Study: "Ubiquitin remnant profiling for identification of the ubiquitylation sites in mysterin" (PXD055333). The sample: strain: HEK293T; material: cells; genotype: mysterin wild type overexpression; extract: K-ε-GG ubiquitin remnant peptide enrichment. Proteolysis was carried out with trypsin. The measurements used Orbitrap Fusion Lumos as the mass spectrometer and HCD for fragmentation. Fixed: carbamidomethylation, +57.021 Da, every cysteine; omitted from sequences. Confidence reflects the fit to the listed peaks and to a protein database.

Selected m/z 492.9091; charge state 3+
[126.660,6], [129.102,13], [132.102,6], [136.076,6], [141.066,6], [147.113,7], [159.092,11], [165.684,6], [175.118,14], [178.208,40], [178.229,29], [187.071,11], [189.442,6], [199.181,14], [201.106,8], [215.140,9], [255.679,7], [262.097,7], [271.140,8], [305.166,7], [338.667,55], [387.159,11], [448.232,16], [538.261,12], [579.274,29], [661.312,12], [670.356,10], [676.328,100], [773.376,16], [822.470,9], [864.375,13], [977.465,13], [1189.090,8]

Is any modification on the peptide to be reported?
Yes. Modification list: a diglycine remnant of ubiquitin on K4.

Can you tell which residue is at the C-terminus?
R, that is, arginine.

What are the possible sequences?
* ADAK(gg)LGMPMCLR	secure, 99%

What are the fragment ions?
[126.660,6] ?, [129.102,13] ?, [132.102,6] ?, [136.076,6] ?, [141.066,6] ?, [147.113,7] ?, [159.092,11] ?, [165.684,6] ?, [175.118,14] y1, [178.208,40] ?, [178.229,29] ?, [187.071,11] b2, [189.442,6] ?, [199.181,14] ?, [201.106,8] ?, [215.140,9] ?, [255.679,7] ?, [262.097,7] ?, [271.140,8] ?, [305.166,7] ?, [338.667,55] y5²⁺, [387.159,11] ?, [448.232,16] y3, [538.261,12] ?, [579.274,29] y4, [661.312,12] ?, [670.356,10] b6, [676.328,100] y5, [773.376,16] ?, [822.470,9] ?, [864.375,13] y7, [977.465,13] y8, [1189.090,8] ?